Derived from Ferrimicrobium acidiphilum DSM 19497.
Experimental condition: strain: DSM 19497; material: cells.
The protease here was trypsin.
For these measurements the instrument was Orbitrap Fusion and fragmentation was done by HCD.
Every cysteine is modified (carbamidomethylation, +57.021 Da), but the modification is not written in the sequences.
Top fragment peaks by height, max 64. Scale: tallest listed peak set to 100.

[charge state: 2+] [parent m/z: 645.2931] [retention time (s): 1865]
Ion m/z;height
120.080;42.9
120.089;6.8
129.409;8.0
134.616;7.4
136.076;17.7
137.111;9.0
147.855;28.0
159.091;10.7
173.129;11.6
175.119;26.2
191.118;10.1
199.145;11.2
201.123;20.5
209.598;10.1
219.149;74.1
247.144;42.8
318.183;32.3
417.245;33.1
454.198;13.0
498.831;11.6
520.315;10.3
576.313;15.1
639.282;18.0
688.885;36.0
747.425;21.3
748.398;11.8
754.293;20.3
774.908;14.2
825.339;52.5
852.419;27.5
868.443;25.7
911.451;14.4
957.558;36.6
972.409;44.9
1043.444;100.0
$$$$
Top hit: FVAFADADYDR, very high, 99%
Formula: C59H80N14O19; Precursor mass error: -0.6 ppm; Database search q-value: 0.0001; Neutral mass: 1288.572 Da; Residues whose order the peaks leave open: F1-V2, A7-D10
Interpreted peaks: 120.080 is imm. F, 136.076 is imm. Y, 175.119 is y1+, 219.149 is a2+, 247.144 is b2+, 318.183 is b3+, 639.282 is y5+, 754.293 is y6+, 825.339 is y7+, 972.409 is y8+, 1043.444 is y9+